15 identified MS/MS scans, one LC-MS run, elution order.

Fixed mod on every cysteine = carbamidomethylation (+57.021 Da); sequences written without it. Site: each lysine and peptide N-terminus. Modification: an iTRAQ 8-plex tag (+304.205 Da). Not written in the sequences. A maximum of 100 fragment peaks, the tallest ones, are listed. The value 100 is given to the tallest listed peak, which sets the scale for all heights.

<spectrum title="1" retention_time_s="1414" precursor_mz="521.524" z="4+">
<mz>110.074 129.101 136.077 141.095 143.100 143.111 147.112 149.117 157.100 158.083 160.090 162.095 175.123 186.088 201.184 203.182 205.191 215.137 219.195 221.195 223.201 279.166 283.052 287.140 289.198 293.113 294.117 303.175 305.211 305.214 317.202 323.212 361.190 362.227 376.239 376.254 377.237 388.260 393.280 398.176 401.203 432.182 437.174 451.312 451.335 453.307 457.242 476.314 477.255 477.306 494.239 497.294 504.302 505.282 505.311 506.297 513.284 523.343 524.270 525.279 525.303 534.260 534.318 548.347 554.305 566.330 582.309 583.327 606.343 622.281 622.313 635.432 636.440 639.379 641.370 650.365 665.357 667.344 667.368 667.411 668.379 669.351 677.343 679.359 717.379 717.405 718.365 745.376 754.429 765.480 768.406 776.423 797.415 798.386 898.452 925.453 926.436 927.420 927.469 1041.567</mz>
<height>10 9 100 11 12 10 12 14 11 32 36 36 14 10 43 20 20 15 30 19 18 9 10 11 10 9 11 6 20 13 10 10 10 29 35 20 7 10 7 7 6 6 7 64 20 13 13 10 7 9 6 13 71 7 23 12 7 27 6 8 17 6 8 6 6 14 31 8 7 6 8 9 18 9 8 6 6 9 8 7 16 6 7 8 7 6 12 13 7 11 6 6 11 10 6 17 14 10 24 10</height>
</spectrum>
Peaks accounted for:
y1	451.312
y2	566.330
y4	754.429
y7^2	513.284
b1	362.227
b2	525.303
b3	582.309
b4	745.376
y3-NH3	650.365
a2	497.294
a3	554.305
a4	717.379
imm Y	136.077
tag ion	305.211
Best candidate: GYGYGQGAGTLSTDK (high, 99%)

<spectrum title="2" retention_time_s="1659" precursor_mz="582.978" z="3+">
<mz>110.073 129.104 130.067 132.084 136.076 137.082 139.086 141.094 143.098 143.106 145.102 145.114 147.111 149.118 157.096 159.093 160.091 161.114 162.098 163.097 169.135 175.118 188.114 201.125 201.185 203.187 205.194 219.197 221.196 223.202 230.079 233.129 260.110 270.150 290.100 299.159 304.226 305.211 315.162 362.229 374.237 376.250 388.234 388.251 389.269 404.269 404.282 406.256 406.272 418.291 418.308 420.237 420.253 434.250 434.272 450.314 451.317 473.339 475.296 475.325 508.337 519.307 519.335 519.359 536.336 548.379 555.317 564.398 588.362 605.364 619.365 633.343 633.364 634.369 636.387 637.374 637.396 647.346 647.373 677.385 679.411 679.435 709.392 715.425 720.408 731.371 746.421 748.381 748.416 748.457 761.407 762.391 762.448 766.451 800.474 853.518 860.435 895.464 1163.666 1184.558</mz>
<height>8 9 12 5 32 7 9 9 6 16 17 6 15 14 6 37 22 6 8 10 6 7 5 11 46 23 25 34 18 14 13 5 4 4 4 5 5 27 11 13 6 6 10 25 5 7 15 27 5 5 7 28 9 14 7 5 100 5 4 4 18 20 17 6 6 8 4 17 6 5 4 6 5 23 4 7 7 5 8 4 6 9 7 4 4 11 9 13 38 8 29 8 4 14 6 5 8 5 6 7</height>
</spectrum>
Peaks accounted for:
y1	451.317
y2	508.337
y3	637.374
b1	404.282
b2	519.307
b4	761.407
a3	619.365
imm Y	136.076
imm W	159.093
tag ion	305.211
Best candidate: VDQNWYEGK (high, 99%)

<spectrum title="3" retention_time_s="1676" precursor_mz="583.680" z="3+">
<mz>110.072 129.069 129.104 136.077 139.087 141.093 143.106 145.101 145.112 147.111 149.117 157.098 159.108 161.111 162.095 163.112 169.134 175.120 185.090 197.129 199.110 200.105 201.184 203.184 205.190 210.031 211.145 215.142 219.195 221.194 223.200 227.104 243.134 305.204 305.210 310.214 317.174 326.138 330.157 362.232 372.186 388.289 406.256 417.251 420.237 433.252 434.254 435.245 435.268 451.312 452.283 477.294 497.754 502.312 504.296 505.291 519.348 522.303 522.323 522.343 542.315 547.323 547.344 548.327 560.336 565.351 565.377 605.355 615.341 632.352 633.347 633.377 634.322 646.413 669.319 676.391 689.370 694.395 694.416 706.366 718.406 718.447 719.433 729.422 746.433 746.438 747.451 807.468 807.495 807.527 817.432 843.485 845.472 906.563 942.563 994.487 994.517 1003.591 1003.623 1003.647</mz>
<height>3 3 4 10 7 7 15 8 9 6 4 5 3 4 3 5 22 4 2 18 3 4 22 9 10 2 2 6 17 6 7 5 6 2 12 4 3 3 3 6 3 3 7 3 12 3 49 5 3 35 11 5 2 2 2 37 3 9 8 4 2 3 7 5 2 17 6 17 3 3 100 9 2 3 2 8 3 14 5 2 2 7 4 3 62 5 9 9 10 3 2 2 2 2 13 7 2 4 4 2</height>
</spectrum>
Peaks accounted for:
y1	451.312
y2	565.351
y3	694.395
y4	807.495
y5	906.563
y6	1003.623
y6^2	502.312
b1	434.254
b2	505.291
b3	633.347
b4	746.433
b5	843.485
b6	942.563
y2-NH3	548.327
y3-H2O	676.391
b3-H2O	615.341
b4-NH3	729.422
a1	406.256
a2	477.294
a3	605.355
PV-CO internal	169.134
PV internal	197.129
LP internal	211.145
IE internal	243.134
LPV internal	310.214
tag ion	305.210
Best candidate: EAQLPVIENK (high, 99%)

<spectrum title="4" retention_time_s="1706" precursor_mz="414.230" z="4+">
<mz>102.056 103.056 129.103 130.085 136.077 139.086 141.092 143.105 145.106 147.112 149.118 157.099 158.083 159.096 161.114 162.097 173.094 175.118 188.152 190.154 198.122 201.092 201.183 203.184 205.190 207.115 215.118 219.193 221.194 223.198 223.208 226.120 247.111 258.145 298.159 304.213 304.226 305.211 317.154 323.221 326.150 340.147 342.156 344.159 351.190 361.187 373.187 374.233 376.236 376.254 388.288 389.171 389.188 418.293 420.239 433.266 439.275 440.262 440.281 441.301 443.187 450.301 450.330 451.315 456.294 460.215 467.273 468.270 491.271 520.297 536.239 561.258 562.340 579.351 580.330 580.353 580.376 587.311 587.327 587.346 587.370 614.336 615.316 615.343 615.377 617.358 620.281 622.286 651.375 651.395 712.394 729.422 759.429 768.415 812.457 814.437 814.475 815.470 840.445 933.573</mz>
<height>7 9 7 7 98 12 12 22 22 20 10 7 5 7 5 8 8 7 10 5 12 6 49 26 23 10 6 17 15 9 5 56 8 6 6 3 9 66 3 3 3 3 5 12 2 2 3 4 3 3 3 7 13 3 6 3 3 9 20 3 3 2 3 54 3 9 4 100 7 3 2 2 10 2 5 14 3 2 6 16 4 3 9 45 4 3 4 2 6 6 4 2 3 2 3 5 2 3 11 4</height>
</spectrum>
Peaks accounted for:
y1	451.315
y2	580.353
y3	651.395
y4	814.475
y6^2	520.297
b1	468.270
b2	615.343
b3	712.394
b4	840.445
y2-H2O	562.340
a1	440.281
a2	587.346
a4	812.457
FPQ internal	373.187
PQYA internal	460.215
imm Y	136.077
tag ion	305.211
Best candidate: YFPQYAEK (high, 99%)

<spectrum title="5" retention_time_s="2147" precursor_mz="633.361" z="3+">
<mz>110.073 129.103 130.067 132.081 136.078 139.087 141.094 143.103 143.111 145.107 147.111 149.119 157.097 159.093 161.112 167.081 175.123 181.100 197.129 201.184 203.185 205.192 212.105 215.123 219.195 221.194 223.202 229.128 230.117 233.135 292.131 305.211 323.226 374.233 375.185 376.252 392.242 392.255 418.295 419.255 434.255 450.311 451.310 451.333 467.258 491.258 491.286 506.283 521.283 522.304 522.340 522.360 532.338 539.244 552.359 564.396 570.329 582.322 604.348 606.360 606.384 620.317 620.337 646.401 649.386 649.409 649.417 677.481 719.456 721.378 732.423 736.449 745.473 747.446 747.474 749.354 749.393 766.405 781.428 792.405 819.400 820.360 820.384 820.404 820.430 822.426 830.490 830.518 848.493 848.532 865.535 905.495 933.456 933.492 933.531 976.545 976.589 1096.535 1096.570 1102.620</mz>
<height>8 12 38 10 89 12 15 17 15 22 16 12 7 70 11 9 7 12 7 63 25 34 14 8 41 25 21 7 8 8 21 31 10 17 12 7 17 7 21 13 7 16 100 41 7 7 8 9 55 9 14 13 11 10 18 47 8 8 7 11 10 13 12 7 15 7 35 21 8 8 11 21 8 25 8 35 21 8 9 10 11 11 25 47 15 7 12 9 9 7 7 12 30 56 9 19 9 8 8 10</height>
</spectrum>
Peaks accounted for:
y1	451.310
y2	552.359
y3	649.417
y4	736.449
b1	392.242
b2	521.283
b4	747.446
b5	848.493
b6	976.545
y5-NH3	905.495
b5-H2O	830.490
a3	606.384
a4	719.456
imm W	159.093
tag ion	305.211
Best candidate: SEILTQWSPTK (high, 99%)

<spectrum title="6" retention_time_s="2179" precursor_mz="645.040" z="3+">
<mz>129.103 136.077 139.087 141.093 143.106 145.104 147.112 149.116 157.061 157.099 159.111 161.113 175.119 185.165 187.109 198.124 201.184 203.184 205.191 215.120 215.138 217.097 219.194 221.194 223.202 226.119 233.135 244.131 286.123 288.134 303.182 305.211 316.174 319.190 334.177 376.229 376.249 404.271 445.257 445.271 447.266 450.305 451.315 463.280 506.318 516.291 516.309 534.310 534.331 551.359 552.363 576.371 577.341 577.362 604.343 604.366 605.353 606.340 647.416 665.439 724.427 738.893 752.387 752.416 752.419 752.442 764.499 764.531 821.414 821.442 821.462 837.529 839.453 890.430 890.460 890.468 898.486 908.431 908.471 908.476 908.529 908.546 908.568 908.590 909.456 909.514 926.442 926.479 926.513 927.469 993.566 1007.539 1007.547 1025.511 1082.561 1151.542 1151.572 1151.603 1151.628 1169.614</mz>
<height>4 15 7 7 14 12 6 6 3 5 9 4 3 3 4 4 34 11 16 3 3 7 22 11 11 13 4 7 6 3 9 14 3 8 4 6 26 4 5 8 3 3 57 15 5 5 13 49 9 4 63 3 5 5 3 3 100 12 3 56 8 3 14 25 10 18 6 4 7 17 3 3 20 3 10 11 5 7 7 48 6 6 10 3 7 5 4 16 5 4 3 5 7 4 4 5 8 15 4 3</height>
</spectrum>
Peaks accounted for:
y1	451.315
y2	552.363
y3	665.439
y6	908.568
b1	376.249
b2	463.280
b3	534.310
b4	605.353
b5	752.419
b6	839.453
b7	926.479
b9	1082.561
b10	1169.614
b2-H2O	445.271
b3-H2O	516.309
b6-H2O	821.442
b7-H2O	908.476
b8-H2O	1007.547
b10-H2O	1151.603
a3	506.318
a4	577.362
a5	724.427
a7	898.486
IT internal	215.138
tag ion	305.211
Best candidate: ASAAFSSVGSVITK (high, 99%)

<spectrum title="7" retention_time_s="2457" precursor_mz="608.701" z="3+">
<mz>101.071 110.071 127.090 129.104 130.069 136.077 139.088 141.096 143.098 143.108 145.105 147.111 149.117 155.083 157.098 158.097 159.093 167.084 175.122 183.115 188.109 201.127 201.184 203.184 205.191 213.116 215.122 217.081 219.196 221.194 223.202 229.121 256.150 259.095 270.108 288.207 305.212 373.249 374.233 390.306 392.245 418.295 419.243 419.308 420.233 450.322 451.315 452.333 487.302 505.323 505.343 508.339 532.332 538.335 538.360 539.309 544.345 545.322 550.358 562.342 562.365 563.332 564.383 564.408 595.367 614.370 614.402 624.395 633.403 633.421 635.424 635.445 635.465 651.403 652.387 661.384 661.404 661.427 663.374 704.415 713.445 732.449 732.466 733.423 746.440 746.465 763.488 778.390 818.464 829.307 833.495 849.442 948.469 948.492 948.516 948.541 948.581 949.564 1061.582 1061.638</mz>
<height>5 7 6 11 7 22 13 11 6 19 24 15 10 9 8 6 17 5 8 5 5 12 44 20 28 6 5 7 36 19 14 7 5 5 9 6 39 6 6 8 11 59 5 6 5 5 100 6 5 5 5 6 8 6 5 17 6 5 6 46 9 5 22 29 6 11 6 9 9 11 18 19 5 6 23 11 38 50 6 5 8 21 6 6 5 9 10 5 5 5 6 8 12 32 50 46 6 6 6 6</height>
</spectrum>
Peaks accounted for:
y1	451.315
y2	564.408
y3	635.445
y4	763.488
b1	418.295
b2	505.323
b3	562.342
b4	661.427
b5	732.449
b6	833.495
b7	948.541
y4-NH3	746.465
y6-H2O^2	487.302
y10-H2O^2	651.403
b3-H2O	544.345
a1	390.306
a4	633.421
imm Q	101.071
tag ion	305.212
Best candidate: ISGVATDIQALK (high, 99%)

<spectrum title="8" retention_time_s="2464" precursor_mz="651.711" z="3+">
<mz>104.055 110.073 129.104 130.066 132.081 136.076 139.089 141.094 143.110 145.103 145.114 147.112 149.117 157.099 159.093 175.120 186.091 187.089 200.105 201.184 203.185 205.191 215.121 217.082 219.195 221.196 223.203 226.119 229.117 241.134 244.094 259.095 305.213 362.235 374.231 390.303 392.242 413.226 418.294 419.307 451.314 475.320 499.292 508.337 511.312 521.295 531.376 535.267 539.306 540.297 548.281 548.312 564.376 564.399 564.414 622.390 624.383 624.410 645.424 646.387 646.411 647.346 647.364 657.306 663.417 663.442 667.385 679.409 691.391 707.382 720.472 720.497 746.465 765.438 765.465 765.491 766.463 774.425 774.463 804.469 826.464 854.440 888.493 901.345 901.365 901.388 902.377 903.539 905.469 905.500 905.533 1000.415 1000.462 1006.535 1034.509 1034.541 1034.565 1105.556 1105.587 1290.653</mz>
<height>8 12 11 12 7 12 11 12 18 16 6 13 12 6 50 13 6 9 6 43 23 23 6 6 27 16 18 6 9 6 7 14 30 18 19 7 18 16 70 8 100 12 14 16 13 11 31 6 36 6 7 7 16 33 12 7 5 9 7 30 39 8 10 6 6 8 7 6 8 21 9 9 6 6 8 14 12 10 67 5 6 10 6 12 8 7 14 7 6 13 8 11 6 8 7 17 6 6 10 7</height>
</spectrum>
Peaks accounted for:
y1	451.314
y2	564.399
y4	720.497
b1	418.294
b2	531.376
b3	646.411
b4	774.463
b5	905.500
b6	1034.541
b7	1105.587
b9	1290.653
b5-NH3	888.493
a1	390.303
a4	746.465
imm M	104.055
tag ion	305.213
Best candidate: LLDQMEAQGVIK (high, 99%)

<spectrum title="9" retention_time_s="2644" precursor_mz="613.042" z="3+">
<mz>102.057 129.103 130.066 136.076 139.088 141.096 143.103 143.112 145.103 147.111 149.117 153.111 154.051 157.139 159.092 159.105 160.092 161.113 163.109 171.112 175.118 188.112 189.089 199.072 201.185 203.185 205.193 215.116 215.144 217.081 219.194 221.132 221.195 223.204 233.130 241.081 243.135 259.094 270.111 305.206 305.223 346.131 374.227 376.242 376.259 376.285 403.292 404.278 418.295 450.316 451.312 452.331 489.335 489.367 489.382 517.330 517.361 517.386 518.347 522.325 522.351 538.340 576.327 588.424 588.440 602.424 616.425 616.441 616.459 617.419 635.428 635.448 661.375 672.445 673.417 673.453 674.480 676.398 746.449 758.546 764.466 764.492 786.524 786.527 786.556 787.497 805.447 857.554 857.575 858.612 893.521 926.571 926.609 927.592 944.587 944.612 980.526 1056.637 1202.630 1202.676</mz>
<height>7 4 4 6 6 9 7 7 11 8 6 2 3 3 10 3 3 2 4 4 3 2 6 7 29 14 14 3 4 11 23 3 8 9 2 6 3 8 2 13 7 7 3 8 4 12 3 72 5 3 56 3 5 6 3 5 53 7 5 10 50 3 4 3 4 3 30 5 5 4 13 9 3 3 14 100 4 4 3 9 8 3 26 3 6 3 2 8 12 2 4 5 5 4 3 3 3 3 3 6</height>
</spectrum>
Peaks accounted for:
y1	451.312
y2	522.351
y3	635.448
y4	764.492
y5	893.521
b1	404.278
b2	517.361
b3	616.441
b4	673.453
b5	786.527
b6	857.575
b7	944.612
b9	1202.676
y4-NH3^2	374.227
b7-H2O	926.609
a1	376.285
a2	489.367
a3	588.440
a5	758.546
GL internal	171.112
SE-H2O internal	199.072
SE internal	217.081
EE-H2O internal	241.081
EE internal	259.094
Best candidate: VLVGLASEELAK (high, 99%)

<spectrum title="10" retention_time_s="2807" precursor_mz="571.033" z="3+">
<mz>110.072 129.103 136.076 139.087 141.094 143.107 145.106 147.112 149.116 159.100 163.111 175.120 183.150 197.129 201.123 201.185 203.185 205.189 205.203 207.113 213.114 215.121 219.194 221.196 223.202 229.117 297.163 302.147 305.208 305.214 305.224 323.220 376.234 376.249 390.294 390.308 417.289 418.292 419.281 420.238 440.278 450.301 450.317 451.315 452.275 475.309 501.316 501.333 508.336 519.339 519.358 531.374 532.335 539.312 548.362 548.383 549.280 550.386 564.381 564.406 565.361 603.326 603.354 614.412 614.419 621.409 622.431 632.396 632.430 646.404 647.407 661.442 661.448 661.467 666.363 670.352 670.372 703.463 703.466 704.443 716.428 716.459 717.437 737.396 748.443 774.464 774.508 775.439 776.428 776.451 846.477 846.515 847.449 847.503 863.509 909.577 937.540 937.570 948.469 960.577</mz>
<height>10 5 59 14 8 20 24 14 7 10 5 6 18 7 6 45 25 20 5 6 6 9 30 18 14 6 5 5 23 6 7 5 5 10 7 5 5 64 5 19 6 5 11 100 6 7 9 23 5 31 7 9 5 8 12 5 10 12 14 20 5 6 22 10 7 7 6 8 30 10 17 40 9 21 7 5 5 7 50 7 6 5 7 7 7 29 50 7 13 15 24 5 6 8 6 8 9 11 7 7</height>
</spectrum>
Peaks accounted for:
y1	451.315
y2	564.406
y3	661.448
y9^2	647.407
b1	418.292
b2	519.339
b3	632.430
b4	703.466
b5	774.508
b6	937.570
b2-H2O	501.333
b3-H2O	614.419
a1	390.308
a6	909.577
parent-NH3^3	565.361
imm Y	136.076
tag ion	305.214
Best candidate: ITIAAYLPLK (high, 99%)

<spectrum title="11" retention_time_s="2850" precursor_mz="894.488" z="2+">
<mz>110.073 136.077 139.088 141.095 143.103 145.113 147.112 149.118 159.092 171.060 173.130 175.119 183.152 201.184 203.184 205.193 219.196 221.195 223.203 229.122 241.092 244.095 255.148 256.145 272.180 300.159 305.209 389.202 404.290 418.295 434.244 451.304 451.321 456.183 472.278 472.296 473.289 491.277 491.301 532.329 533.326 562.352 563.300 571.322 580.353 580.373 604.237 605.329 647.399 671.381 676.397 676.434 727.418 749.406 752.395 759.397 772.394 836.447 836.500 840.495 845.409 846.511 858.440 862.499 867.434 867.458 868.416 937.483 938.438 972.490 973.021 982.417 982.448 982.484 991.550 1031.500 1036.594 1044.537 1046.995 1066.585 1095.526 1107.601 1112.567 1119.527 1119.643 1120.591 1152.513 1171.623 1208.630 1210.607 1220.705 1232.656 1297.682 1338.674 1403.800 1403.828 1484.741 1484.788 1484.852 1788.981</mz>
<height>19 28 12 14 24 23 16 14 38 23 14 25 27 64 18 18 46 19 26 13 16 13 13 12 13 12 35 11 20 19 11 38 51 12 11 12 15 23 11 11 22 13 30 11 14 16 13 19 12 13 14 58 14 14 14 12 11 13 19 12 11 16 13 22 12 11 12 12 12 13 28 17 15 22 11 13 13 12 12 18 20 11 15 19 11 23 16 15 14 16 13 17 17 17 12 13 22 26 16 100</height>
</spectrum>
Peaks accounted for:
y1	451.321
y2	580.353
y6	1036.594
y8	1297.682
b1	491.301
b2	605.329
b3	752.395
b4	867.434
b5	982.448
b6	1095.526
b7	1208.630
y2-H2O	562.352
imm W	159.092
tag ion	305.209
Best candidate: WNFDDLLEK (fairly high, 90%)

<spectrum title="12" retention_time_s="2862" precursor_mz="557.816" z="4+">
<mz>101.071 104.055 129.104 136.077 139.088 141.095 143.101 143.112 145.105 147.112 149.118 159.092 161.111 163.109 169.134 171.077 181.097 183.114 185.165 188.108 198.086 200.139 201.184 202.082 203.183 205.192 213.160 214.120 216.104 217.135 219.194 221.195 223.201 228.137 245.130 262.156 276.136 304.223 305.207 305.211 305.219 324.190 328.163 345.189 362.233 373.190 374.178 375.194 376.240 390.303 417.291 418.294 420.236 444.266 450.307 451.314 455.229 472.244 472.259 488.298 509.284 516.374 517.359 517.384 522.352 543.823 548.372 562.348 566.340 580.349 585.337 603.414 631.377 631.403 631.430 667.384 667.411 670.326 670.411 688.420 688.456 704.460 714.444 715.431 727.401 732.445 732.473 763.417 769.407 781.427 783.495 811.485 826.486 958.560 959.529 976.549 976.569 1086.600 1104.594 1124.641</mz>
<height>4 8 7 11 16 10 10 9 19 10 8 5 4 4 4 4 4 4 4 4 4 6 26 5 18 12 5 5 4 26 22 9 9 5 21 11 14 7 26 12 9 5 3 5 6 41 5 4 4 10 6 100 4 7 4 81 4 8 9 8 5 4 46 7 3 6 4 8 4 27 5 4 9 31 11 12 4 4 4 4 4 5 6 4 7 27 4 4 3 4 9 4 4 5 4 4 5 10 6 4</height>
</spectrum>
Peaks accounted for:
y1	451.314
y2	580.349
y3	667.384
y4	781.427
b1	418.294
b2	517.359
b3	631.403
b4	732.445
b6	976.569
y2-H2O	562.348
y4-H2O	763.417
b4-H2O	714.444
b4-NH3	715.431
b5-H2O	811.485
b6-H2O	958.560
b6-NH3	959.529
b7-H2O	1086.600
a1	390.303
a3	603.414
PFQVL internal	585.337
imm Q	101.071
imm M	104.055
tag ion	305.211
Best candidate: IVNTPFQVLMNSEK (high, 99%)

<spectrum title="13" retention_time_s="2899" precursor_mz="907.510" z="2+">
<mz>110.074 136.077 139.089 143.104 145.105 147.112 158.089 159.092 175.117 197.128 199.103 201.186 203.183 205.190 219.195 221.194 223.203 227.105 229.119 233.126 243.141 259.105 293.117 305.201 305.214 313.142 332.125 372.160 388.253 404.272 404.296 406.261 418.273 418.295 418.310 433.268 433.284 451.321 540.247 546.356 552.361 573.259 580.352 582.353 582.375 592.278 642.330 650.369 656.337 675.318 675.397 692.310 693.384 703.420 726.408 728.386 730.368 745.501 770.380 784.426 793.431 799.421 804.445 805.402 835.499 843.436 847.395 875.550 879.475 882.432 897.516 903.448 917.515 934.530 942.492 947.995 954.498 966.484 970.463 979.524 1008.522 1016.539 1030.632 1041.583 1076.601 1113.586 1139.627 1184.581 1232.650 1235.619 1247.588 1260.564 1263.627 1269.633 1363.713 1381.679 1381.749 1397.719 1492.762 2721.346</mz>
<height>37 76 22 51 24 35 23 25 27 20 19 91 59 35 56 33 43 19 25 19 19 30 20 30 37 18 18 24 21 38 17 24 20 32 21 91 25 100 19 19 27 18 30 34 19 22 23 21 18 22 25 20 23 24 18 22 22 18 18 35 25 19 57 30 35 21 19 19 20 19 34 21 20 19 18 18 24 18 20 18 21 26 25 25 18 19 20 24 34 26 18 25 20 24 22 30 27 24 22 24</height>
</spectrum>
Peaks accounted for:
y1	451.321
y2	582.353
y4	784.426
y5	897.516
y7	1139.627
y9	1381.749
b1	433.268
b2	546.356
b3	675.397
b4	804.445
b5	917.515
b8	1232.650
b9	1363.713
y5-H2O	879.475
tag ion	305.214
Best candidate: QLEELLSDMK (high, 99%)

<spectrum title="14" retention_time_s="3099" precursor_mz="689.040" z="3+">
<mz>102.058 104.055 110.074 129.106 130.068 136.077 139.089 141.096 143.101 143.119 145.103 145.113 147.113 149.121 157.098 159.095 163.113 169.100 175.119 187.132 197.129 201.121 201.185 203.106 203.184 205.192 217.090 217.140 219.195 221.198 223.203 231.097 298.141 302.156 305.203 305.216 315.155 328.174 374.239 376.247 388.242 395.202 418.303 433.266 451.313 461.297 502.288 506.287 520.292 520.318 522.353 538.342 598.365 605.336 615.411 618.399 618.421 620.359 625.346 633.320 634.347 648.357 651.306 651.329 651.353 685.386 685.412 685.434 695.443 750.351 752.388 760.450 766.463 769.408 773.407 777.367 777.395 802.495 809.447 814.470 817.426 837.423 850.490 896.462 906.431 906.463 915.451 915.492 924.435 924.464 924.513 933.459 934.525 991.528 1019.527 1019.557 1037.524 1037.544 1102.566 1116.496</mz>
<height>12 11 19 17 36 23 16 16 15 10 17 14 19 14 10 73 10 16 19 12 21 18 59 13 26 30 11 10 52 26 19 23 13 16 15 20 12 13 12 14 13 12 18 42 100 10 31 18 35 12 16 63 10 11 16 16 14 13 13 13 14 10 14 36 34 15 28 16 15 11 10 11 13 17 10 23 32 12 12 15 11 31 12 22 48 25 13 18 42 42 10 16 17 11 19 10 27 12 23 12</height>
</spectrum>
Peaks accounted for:
y1	451.313
y2	538.342
y3	685.412
y4	814.470
y5	915.492
y10^2	773.407
b1	433.266
b2	520.292
b3	651.353
b4	837.423
b5	924.464
b6	1037.544
y6-NH3^2	506.287
b2-H2O	502.288
b3-H2O	633.320
b5-H2O	906.431
b6-H2O	1019.527
imm M	104.055
Best candidate: QSMWSLLTEFSK (high, 99%)

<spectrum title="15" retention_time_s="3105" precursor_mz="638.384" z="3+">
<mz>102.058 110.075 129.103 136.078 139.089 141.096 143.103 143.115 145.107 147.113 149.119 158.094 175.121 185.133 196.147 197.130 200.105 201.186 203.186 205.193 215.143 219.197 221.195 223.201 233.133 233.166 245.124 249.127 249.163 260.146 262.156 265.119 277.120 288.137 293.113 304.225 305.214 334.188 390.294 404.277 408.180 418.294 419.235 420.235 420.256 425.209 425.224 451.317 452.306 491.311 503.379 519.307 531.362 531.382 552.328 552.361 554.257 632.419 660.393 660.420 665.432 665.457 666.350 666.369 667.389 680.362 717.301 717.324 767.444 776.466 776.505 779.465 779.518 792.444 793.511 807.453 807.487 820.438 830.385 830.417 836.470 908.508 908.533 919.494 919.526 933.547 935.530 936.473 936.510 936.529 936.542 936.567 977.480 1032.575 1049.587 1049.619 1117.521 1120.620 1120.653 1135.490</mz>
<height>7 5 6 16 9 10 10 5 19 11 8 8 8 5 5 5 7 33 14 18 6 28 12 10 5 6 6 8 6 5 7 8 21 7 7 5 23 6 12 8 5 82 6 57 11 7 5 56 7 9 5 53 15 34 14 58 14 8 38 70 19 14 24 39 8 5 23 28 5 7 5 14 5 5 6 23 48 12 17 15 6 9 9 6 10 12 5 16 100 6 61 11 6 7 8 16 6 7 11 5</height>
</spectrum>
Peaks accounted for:
y1	451.317
y2	552.361
y3	665.457
y4	793.511
b1	418.294
b2	531.382
b3	660.420
b4	807.487
b5	936.529
b6	1049.619
b7	1120.653
a1	390.294
a2	503.379
a3	632.419
a5	908.533
tag ion	305.214
Best candidate: LLEFELAQLTK (high, 99%)

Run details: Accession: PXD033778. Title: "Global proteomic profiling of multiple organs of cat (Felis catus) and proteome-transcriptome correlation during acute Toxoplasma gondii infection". Species: Felis catus. The sample: time: 7 days post-infection. Digestion: trypsin. MS used: TripleTOF 5600.